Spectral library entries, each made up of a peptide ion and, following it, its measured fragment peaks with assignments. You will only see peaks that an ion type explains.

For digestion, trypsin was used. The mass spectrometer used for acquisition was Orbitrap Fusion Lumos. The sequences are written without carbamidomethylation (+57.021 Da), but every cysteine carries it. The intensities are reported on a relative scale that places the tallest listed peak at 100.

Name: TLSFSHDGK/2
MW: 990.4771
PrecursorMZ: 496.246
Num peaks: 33
110.0712 7 H immonium
120.0808 7 F immonium
129.1020 8 y1-H2O
147.1124 2 y1
173.1283 1 internal LS-CO
186.1235 1 y2-H2O
187.1439 100 a2
197.1028 1 internal SH-CO
201.1231 1 internal LS
204.1341 8 y2
207.1124 4 internal SF-CO
215.1386 16 b2
225.0980 3 internal SH
235.1074 2 internal SF
253.0930 5 internal HD
284.1599 2 b3-H2O
302.1697 2 b3
319.1604 7 y3
340.1255 5 internal SHD
380.1719 2 y7-H2O(2+)
397.1435 1 internal SHDG
438.2088 2 y4-H2O
456.2195 12 y4
459.1981 4 internal SFSH
487.1914 2 internal FSHD
525.2411 2 y5-H2O
543.2519 19 y5
672.3075 2 y6-H2O
690.3195 13 y6
759.3393 9 y7-H2O
777.3512 81 y7
788.3528 2 b7
890.4327 6 y8
Certainty: 99%

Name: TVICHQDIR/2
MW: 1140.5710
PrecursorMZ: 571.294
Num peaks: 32
101.0705 3 Q immonium
110.0710 5 H immonium
133.0428 2 C(cam) immonium
158.0922 2 y1-NH3
173.1282 72 a2
175.1189 13 y1
201.1231 45 b2
246.1257 3 internal IC-CO
266.1239 1 internal HQ
271.1765 3 y2-NH3
274.1212 4 internal IC
288.2024 99 y2
298.0967 6 internal CH
314.2060 5 b3
381.1519 10 internal HQD
403.2267 5 y3
406.1808 4 y6-NH3(2+)
411.1793 2 internal ICH
426.1580 2 internal CHQ
514.2585 2 y4-NH3
531.2864 16 y4
539.2410 2 internal ICHQ
541.1809 15 internal CHQD
611.2952 2 b5
668.3465 55 y5
739.3483 3 b6
811.3499 7 y6-NH3
828.3764 91 y6
854.3812 19 b7
924.4301 3 y7-NH3
941.4592 100 y7
1040.5328 5 y8
Certainty: 99%

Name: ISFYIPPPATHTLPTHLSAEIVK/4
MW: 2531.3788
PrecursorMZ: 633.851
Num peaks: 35
110.0711 19 H immonium
120.0806 69 F immonium
129.1021 10 y1-H2O
130.0860 10 y1-NH3
136.0755 46 Y immonium
147.1126 19 y1
167.1174 7 internal PP-CO
173.1282 12 a2
183.1124 6 b2-H2O
195.1119 7 internal PP
201.1229 13 b2
207.1124 13 internal SF-CO
235.1071 17 internal SF
246.1807 11 y2
283.1439 41 internal FY-CO
311.1388 21 internal FY
330.1801 36 b3-H2O
348.1905 10 b3
398.1702 27 internal SFY
401.2031 5 internal LSAE
483.2592 14 a4
508.2514 5 internal PATHT
511.2570 11 b4
601.3090 12 internal PPPATH
621.3346 6 internal PATHTL
646.3760 21 y6
759.4594 19 y7
896.5145 21 y8
955.0237 7 y18(2+)
1094.6179 54 y10
1166.6364 9 y21(2+)
1714.9421 42 y16
1793.9857 8 y17-H2O
1811.9969 100 y17
1909.0468 15 y18
Certainty: 99%

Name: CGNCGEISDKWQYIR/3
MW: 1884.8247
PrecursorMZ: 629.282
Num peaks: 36
133.0429 37 a1
159.0911 11 W immonium
175.1188 21 y1
190.0640 11 a2
218.0590 23 b2
244.1294 6 internal DK
275.0798 7 internal NC
288.2031 6 y2
315.0754 11 b3-NH3
315.1470 4 internal WQ
332.1017 28 b3
347.1017 18 internal CGE
451.2657 30 y3
492.1319 4 b4
562.2982 8 y4-NH3
579.3240 52 y4
660.1867 4 b6-H2O
661.1678 10 b6-NH3
678.1945 9 b6
765.4032 96 y5
826.3760 6 y13-NH3(2+)
893.4968 51 y6
975.3215 5 b9-H2O
1008.5248 34 y7
1095.5560 100 y8
1190.6281 6 y9-H2O
1208.6403 56 y9
1319.6708 8 y10-H2O
1337.6804 14 y10
1376.6882 6 y11-H2O
1394.7043 61 y11
1537.7158 16 y12-NH3
1554.7343 46 y12
1668.7810 25 y13
1708.7809 14 y14-NH3
1725.7966 30 y14
Certainty: 99%

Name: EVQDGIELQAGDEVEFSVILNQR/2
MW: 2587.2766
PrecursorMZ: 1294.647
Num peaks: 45
101.0705 15 Q immonium
175.1187 22 y1
201.1230 9 a2
211.1080 10 b2-H2O
228.1342 9 internal VQ
244.0916 30 internal QD
284.0868 8 internal GDE-H2O
286.1460 15 y2-NH3
300.1557 9 internal GIE
301.1150 31 internal QDG
302.0974 12 internal GDE
303.1768 14 y2
339.1662 27 b3-H2O
357.1757 13 b3
371.1944 7 internal ELQ
400.1939 14 y3-NH3
414.1984 12 internal QDGI
415.1843 16 internal DGIE
417.2191 43 y3
454.1938 18 b4-H2O
511.2133 57 b5-H2O
513.2742 7 y4-NH3
529.2282 15 b5
530.3022 67 y4
614.3160 16 a6
624.3020 14 b6-H2O
642.3110 10 b6
643.3891 67 y5
742.4586 15 y6
753.3367 9 b7-H2O
771.3547 8 b7
829.4866 55 y7
976.5505 63 y8
1105.6027 63 y9
1204.6707 44 y10
1333.7148 28 y11
1448.7346 21 y12
1505.7659 57 y13
1576.7822 100 y14
1686.8357 7 y15-H2O
1687.8219 33 y15-NH3
1704.8442 47 y15
1817.9611 8 y16
1929.9430 7 y17-NH3
1946.9752 26 y17
Certainty: 99%

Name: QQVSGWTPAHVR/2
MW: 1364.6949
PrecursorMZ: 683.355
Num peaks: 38
101.0706 5 a1
110.0709 2 H immonium
159.0919 6 W immonium
159.1123 2 internal VS-CO
175.1185 13 y1
187.1075 3 internal VS
239.1131 33 b2-H2O
240.0968 33 b2-NH3
244.1067 2 internal GW
257.1239 20 b2
274.1868 9 y2
306.1555 2 internal PAH
331.1387 4 internal SGW
338.1813 12 b3-H2O
339.1652 15 b3-NH3
340.6942 3 y6(2+)
356.1922 5 b3
394.2191 3 y3-NH3
405.2229 2 internal PAHV
407.2016 3 internal TPAH
411.2437 6 y3
425.2163 3 b4-H2O
426.2004 3 b4-NH3
462.2461 2 y8(2+)
482.2832 2 y4
483.2208 3 b5-NH3
505.7559 2 y9(2+)
562.3099 7 y5-NH3
579.3348 68 y5
663.3560 3 y6-NH3
669.2986 2 b6-NH3
680.3828 41 y6
866.4626 23 y7
923.4813 44 y8
992.5060 5 y9-H2O
993.4876 6 y9-NH3
1010.5140 100 y9
1109.5796 71 y10
Certainty: 99%